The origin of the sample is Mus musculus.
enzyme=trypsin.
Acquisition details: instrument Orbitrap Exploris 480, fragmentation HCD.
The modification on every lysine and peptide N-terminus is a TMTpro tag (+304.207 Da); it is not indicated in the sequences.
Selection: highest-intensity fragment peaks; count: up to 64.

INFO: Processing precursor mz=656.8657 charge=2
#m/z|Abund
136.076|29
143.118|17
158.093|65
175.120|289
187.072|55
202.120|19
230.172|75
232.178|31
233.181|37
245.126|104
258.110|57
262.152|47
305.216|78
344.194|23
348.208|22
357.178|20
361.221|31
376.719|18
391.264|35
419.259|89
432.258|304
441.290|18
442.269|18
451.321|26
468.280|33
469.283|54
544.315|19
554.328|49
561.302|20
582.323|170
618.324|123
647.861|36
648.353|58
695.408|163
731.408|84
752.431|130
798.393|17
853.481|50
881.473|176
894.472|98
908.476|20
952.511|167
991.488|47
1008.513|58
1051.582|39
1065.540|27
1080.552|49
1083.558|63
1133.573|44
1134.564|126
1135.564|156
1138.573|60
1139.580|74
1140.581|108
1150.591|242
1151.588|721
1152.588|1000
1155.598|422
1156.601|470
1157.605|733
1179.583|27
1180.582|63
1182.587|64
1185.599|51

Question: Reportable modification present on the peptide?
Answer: The answer is no.

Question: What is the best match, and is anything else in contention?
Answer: NYLGEAVSR
Confidence in the match: 99%

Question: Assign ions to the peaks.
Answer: 432.258 = y4, 175.120 = y1, 881.473 = b5, 582.323 = b2, 952.511 = b6, 695.408 = b3, 752.431 = b4, 618.324 = y6, 245.126 = y2-17, 894.472 = y8, 419.259 = b1, 731.408 = y7, 305.216 = tag ion, 158.093 = y1-17, 648.353 = precursor-17^2, 258.110 = int GEA, 853.481 = a5, 554.328 = a2, 262.152 = y2, 1051.582 = b7, 647.861 = precursor-18^2, 391.264 = a1, 361.221 = y3, 136.076 = Imm-Y, 344.194 = y3-17, 357.178 = int GEAV, 561.302 = y5

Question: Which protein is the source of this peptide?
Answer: Roundabout homolog 2 (Robo2, Q7TPD3), residues 114 to 122.

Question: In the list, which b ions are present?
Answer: b1, b2, b3, b4, b5, b6 and b7.

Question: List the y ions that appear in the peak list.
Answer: y1, y2, y3, y4, y5, y6, y7 and y8.

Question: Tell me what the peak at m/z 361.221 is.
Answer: Peak m/z 361.221 -> y3: the last 3 residues (VSR), charge 1+.